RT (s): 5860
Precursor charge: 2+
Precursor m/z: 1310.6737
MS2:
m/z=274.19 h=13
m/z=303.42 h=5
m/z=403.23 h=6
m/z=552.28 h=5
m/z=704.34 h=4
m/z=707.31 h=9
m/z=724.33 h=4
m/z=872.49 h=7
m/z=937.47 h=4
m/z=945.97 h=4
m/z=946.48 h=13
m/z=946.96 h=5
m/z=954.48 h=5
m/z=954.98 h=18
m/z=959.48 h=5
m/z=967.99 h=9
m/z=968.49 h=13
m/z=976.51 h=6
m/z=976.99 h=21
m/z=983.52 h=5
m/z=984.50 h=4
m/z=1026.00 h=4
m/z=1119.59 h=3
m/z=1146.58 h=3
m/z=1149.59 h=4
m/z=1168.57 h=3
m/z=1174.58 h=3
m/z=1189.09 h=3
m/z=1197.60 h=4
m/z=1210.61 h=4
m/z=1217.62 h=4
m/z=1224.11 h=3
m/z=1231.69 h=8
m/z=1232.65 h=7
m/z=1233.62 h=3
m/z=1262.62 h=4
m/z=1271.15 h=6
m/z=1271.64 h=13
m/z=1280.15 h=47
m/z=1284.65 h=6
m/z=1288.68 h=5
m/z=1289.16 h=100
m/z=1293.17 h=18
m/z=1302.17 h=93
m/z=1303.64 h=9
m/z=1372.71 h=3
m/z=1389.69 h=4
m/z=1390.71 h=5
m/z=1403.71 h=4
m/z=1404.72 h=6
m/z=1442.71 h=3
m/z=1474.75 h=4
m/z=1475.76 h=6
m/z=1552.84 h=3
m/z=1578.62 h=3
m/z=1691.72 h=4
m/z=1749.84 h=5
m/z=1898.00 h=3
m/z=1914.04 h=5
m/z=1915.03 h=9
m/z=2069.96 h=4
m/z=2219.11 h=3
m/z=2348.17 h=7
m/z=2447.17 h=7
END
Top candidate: INNVIDNLIVAPGTFEVQIEEVR with a calcium ion in place of two protons (+37.947 Da); the site is not settled
Probability correct: 40%
Other contenders: none found
Precursor neutral mass: 2619.333 Da
Annotated peaks: y2 = 274.19 | y3 = 403.23 | b6 = 707.31 | y7 = 872.49 | y8-H2O = 983.52 | y8-NH3 = 984.50 | b10 = 1146.58 | b11 = 1217.62 | p-NH3²⁺ = 1302.17 | y12 = 1403.71 | y13 = 1474.75 | y13 isotope = 1475.76 | y17 = 1914.04

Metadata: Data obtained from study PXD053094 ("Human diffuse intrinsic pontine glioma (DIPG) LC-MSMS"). The specimen is from Homo sapiens. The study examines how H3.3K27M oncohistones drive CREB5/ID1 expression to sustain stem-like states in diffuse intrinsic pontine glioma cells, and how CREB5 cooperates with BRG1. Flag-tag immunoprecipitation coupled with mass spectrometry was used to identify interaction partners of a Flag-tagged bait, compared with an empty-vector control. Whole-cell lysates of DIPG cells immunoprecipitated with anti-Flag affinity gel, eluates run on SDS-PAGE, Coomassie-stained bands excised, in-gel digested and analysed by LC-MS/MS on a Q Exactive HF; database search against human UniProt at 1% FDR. Digestion protease: trypsin. Setup: Q Exactive HF, HCD.